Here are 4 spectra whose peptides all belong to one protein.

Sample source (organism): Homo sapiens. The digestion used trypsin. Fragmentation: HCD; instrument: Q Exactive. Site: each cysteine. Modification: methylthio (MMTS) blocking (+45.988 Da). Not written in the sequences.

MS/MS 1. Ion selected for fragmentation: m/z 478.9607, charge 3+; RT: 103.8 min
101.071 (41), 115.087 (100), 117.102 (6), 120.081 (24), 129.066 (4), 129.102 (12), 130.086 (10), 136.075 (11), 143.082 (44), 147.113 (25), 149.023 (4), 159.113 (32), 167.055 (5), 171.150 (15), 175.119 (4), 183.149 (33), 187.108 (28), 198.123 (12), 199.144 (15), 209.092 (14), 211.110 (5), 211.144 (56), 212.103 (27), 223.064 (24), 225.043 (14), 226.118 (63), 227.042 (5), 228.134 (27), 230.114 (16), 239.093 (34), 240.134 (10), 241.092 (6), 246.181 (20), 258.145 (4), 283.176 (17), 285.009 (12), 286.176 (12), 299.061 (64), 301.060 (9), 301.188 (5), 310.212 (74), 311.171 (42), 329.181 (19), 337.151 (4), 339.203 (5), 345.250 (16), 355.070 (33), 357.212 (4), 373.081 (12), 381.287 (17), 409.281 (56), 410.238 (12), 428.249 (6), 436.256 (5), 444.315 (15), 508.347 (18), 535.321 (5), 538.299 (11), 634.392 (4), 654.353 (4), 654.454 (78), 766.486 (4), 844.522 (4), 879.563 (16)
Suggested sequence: AASVVQPQPLVVVK
How sure: confident
Other contenders: none found
Peak identities:
101.071	Q immonium
115.087	a2
129.102	y1-18
130.086	y1-17
143.082	b2
147.113	y1
212.103	b3-18
230.114	b3
240.134	int(ASV-18)
246.181	y2
258.145	int(ASV)
286.176	int(SVV)
301.188	a4
310.212	int(PLV)
311.171	b4-18
329.181	b4
339.203	int(QPL)
345.250	y3
357.212	int(ASVV)
409.281	int(PLVV)
410.238	b5-18
428.249	b5
436.256	int(PQPL)
444.315	y4
508.347	int(PLVVV)
535.321	int(PQPLV)
538.299	b6-18
634.392	int(PQPLVV)
654.454	y6
879.563	y8

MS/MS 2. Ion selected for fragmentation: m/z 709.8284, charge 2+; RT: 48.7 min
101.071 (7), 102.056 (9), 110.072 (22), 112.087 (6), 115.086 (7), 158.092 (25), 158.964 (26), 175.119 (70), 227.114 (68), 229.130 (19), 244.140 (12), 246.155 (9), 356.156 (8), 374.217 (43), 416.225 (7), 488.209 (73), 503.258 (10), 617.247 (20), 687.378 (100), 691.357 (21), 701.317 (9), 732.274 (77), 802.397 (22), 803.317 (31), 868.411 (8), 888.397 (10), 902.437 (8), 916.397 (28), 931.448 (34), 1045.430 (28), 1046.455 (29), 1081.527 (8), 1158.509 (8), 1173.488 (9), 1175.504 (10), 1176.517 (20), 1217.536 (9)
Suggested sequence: SREDEDALEQAR
How sure: confident
Other contenders: none found
Peak identities:
101.071	Q immonium
102.056	E immonium
112.087	R-17 immonium
158.092	y1-17
175.119	y1
227.114	b2-17
229.130	y2-17
244.140	b2
246.155	y2
356.156	b3-17
374.217	y3
488.209	b4
503.258	y4
617.247	b5
687.378	y6
701.317	prec-17(2+)
732.274	b6
802.397	y7
803.317	b7
888.397	a8
916.397	b8
931.448	y8
1045.430	b9
1046.455	y9
1158.509	y10-17
1173.488	b10
1175.504	y10

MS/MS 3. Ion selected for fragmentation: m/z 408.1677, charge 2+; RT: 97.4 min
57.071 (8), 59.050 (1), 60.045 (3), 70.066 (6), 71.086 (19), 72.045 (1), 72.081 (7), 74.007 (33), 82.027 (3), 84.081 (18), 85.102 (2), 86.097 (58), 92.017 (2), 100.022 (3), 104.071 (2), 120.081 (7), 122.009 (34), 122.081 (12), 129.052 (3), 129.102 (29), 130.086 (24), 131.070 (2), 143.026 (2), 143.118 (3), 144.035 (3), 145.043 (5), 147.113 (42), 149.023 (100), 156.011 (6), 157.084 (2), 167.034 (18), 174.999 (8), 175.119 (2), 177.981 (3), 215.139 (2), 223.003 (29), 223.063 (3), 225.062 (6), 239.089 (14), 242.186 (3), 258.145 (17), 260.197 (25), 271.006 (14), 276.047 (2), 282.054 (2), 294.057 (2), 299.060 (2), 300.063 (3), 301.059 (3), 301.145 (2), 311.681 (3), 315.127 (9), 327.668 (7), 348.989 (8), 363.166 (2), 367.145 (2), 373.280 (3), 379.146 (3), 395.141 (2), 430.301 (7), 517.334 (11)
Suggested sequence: CCSGILK
How sure: confident
Other contenders: none found
Peak identities:
60.045	S immonium
84.081	K-17 immonium
86.097	L/I immonium
122.009	a1
129.102	y1-18
130.086	y1-17
147.113	y1
242.186	y2-18
258.145	int(SGI)
260.197	y2
271.006	a2
276.047	int(CSG-18)
294.057	int(CSG)
373.280	y3
430.301	y4
517.334	y5

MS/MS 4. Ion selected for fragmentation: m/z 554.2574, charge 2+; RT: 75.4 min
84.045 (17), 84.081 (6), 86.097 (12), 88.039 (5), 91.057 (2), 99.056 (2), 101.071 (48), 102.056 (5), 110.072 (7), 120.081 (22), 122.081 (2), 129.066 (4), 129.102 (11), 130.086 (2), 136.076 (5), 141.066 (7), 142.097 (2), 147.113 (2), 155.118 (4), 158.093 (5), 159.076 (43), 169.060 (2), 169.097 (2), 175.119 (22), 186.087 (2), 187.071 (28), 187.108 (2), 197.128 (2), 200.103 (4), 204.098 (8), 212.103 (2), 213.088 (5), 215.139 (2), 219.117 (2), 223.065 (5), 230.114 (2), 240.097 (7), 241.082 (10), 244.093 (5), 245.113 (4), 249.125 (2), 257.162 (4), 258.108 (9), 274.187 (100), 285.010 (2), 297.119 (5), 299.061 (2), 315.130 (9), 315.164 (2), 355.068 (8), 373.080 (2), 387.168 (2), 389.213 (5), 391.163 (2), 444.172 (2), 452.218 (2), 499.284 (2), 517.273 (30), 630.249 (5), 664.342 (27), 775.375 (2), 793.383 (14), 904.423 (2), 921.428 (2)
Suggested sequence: DAQEFGADVR
How sure: confident
Other contenders: none found
Peak identities:
84.045	E-18 immonium
88.039	a1
101.071	Q immonium
102.056	E immonium
120.081	F immonium
129.066	int(GA)
158.093	y1-17
159.076	a2
169.060	b2-18
175.119	y1
187.071	b2
200.103	int(AQ)
230.114	int(QE-28)
240.097	int(QE-18)
244.093	int(GAD)
257.162	y2-17
258.108	int(QE)
274.187	y2
297.119	b3-18
315.130	b3
389.213	y3
391.163	int(FGAD)
444.172	b4
452.218	y8-18(2+)
517.273	y5
630.249	b6-18
664.342	y6
775.375	y7-18
793.383	y7
904.423	y8-17

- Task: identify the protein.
  Bromodomain-containing protein 4 (BRD4, O60885).

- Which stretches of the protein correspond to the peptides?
  CCSGILK (356-362), DAQEFGADVR (414-423), AASVVQPQPLVVVK (1098-1111), SREDEDALEQAR (1262-1273).

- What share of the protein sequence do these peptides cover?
  43 out of 1362 residues (3%).